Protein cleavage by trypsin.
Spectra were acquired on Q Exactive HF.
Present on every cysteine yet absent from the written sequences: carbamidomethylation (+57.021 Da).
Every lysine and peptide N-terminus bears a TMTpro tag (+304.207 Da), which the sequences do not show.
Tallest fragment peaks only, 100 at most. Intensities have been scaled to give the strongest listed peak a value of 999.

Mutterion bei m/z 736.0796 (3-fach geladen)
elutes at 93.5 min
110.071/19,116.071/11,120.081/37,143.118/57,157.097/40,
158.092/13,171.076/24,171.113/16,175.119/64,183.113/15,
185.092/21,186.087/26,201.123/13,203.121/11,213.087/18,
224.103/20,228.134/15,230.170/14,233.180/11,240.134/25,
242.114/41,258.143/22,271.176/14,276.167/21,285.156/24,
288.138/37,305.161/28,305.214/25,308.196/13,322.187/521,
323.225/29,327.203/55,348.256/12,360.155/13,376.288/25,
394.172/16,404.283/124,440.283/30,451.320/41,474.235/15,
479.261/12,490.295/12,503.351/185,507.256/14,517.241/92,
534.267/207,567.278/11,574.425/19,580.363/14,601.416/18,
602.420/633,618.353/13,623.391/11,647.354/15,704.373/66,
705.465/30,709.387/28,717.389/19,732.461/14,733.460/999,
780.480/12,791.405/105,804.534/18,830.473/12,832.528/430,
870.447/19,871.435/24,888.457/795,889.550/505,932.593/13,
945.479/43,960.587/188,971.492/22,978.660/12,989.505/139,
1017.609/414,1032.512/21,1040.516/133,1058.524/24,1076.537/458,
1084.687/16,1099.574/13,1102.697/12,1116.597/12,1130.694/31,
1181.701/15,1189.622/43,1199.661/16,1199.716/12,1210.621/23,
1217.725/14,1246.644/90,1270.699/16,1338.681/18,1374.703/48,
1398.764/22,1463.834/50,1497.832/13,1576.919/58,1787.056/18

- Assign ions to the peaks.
    175.119 y1
  322.187 y2
  534.267 y4
  647.354 y5
  704.373 y6
  791.405 y7
  888.457 y8
  989.505 y9
  1076.537 y10
  1189.622 y11
  1246.644 y12
  1374.703 y14
  404.283 b1
  503.351 b2
  602.420 b3
  733.460 b4
  832.528 b5
  889.550 b6
  960.587 b7
  1017.609 b8
  1130.694 b9
  1217.725 b10
  158.092 y1-NH3
  305.161 y2-NH3
  517.241 y4-NH3
  870.447 y8-H2O
  871.435 y8-NH3
  971.492 y9-H2O
  1058.524 y10-H2O
  1199.716 b10-H2O
  376.288 a1
  574.425 a3
  705.465 a4
  804.534 a5
  932.593 a7
  1102.697 a9
  143.118 int. GI-CO
  157.097 int. VG
  171.113 int. GI
  183.113 int. IS-H2O
  185.092 int. PS
  186.087 int. GAG
  201.123 int. IS
  213.087 int. PD
  224.103 int. PSG-H2O
  228.134 int. VGA
  240.134 int. GIS-H2O
  242.114 int. PSG
  258.143 int. GIS
  285.156 int. VGAG
  288.138 int. MVG
  360.155 int. PDF
  567.278 int. PSGIPD
  120.081 Imm-F
  305.214 cleaved tag

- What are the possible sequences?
  VVVMVGAGISTPSGIPDFR (very high)

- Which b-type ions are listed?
  b1, b2, b3, b4, b5, b6, b7, b8, b9 and b10.

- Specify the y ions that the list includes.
  y1, y2, y4, y5, y6, y7, y8, y9, y10, y11, y12 and y14.

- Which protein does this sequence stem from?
  Sirtuin 3 (Sirt3, A0A8I5XWT5), residues 88 to 106.

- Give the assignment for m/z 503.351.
  m/z 503.351 = b2; the first 2 residues (VV), charge 1+.